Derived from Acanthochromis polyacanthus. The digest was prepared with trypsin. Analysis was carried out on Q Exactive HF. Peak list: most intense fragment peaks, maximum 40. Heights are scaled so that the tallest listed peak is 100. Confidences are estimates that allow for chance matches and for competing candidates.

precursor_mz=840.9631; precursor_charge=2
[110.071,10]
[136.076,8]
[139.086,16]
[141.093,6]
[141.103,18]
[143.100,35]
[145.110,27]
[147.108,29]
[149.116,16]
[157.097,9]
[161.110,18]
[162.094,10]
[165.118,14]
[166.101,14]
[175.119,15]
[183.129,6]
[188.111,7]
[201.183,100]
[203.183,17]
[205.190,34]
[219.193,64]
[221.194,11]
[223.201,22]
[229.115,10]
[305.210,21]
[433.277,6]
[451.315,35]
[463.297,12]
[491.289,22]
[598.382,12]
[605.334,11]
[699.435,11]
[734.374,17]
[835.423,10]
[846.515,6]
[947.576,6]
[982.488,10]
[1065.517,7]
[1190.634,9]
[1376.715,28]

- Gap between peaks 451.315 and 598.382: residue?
  The two peaks differ by 147.067; this matches phenylalanine (F), residue mass 147.068.

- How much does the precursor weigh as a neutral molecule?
  By the relation M = (m/z − 1.00728) × 2, M is 1679.912 Da.

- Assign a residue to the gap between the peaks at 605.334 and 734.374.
  A difference of 129.040 is observed; it matches glutamate (E), residue mass 129.043.

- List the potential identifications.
    (itraq8)-WNETFTFK(itraq8), 0.99

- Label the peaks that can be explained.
  451.315 y1+, 491.289 b1+, 305.210 whole tag, 734.374 b3+, 598.382 y2+, 463.297 a1+, 699.435 y3+, 605.334 b2+, 835.423 b4+, 982.488 b5+, 1190.634 y7+, 1065.517 b6-H2O+

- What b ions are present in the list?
  b1, b2, b3, b4 and b5.